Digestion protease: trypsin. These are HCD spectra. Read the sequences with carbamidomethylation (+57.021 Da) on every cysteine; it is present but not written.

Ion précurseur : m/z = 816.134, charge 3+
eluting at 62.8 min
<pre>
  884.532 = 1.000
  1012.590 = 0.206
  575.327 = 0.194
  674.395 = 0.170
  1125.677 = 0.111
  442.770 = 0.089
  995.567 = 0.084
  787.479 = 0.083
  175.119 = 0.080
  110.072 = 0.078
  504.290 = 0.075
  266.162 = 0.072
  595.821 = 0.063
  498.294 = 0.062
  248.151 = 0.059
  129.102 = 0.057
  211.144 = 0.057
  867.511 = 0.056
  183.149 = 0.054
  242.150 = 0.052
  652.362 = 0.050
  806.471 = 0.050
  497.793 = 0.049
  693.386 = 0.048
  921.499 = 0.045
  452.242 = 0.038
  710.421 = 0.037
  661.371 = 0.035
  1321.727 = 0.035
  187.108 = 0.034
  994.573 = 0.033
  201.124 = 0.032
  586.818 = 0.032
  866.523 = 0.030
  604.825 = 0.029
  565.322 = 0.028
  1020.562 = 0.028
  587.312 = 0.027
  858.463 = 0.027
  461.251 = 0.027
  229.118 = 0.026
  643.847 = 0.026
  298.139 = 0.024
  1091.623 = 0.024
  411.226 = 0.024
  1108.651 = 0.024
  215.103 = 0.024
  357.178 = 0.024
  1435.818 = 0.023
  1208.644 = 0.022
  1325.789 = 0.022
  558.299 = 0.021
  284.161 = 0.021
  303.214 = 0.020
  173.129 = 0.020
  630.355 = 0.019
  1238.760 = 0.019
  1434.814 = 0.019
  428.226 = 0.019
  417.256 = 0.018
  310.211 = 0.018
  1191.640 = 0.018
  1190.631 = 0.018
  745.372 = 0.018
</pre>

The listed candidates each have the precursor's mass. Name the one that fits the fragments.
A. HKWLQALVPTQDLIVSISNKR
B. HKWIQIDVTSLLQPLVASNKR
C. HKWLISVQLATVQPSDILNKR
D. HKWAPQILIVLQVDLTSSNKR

B; HKWIQIDVTSLLQPLVASNKR. A count of matched b and y ions gives 8 for A, 26 for B, 6 for C and 6 for D.

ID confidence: 99%
Fragment ions:
  110.07 imm(H)
  173.13 VT-CO internal
  175.12 y1
  183.15 PL-CO internal
  187.11 DV-CO internal
  201.12 VT internal
  211.14 PL internal
  215.10 DV internal
  229.12 ID internal
  242.15 IQ internal
  248.15 b2-H2O
  266.16 b2
  303.21 y2
  310.21 PLV internal
  357.18 QID internal
  417.26 y3
  442.77 y8++
  452.24 b3
  461.25 b7++
  497.79 y9-H2O++
  504.29 y4
  558.30 y5-NH3
  565.32 b4
  575.33 y5
  595.82 b10-H2O++
  604.83 b10++
  652.36 b11-H2O++
  661.37 b11++
  674.40 y6
  693.39 b5
  787.48 y7
  806.47 b6
  866.52 y8-H2O
  867.51 y8-NH3
  884.53 y8
  921.50 b7
  994.57 y9-H2O
  995.57 y9-NH3
  1012.59 y9
  1020.56 b8
  1108.65 y10-NH3
  1125.68 y10
  1190.63 b10-H2O
  1191.64 b10-H2O 13C
  1208.64 b10
  1238.76 y11
  1321.73 b11
  1325.79 y12
  1434.81 b12
  1435.82 b12 13C